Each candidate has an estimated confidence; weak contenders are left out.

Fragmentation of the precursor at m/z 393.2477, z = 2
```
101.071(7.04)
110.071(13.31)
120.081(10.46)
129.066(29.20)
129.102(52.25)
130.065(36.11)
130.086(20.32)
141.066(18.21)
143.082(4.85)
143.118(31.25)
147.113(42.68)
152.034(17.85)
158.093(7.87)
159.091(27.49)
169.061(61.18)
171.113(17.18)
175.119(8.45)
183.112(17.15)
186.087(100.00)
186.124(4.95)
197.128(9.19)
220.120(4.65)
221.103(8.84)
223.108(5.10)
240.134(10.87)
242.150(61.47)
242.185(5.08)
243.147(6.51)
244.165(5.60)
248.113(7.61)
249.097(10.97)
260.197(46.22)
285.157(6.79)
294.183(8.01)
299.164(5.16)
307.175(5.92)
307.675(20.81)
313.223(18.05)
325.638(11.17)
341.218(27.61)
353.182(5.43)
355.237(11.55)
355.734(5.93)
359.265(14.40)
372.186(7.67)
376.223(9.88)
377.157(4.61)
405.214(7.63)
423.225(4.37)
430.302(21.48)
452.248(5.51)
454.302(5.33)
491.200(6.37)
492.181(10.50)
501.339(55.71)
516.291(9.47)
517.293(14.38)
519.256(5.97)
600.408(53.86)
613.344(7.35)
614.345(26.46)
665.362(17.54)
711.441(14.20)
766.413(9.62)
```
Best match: GQVAAVIK
Estimated probability: 99%
Formula: C35H64N10O10
Theoretical neutral mass: 784.4807 Da
Mass error: +0.2 ppm
Bonds covered: 6 of 7
Precursor neutral mass: 784.481 Da
Stretches of unproven order: G1-Q2
Assigned peaks: 101.071 (Q immonium), 129.102 (y1-18), 130.086 (y1-17), 147.113 (y1), 158.093 (a2), 169.061 (b2-17), 186.087 (b2), 242.150 (VAA internal), 242.185 (y2-18), 260.197 (y2), 285.157 (b3), 341.218 (VAAV internal), 359.265 (y3), 430.302 (y4), 501.339 (y5), 600.408 (y6), 711.441 (y7-17)

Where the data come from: The digest was prepared with trypsin. The peptides were measured on Orbitrap Exploris 480.